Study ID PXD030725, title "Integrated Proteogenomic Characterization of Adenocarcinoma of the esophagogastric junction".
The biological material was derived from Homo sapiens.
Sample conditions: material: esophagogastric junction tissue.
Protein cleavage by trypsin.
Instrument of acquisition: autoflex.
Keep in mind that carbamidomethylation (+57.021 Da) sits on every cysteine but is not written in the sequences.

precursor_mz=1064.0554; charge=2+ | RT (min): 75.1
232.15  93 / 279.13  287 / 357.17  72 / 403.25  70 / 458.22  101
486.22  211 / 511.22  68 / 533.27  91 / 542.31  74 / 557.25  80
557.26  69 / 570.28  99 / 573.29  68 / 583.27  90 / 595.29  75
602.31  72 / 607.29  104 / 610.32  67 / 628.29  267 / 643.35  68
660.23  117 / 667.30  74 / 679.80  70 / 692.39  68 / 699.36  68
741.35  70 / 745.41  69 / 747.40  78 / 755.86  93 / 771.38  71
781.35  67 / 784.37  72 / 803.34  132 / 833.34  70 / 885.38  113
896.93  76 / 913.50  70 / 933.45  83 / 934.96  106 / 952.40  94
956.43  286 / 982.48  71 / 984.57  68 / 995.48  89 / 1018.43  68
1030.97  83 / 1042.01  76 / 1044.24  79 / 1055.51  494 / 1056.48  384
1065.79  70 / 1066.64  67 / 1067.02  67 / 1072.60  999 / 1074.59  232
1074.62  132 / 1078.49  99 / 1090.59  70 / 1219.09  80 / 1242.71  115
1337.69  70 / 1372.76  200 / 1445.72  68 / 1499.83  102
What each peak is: 1072.60: y10 | 1242.71: y12 | 1499.83: y14 | 357.17: b3 | 486.22: b4 | 557.26: b5 | 628.29: b6 | 885.38: b8 | 956.43: b9 | 1055.51: b10 | 643.35: internal-PADIVF
Best hit: DQLEAAQEAVPPADIVFSVK (confidence 0.90)
Elemental formula: C95H151N23O32; Intensity explained: 36%; Bonds covered: 7 of 19; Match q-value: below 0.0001; Organism: Homo sapiens; Observed mass: 2126.096 Da; Order not fixed by the main ion series: D1-L3, Q7-E8, P11-K20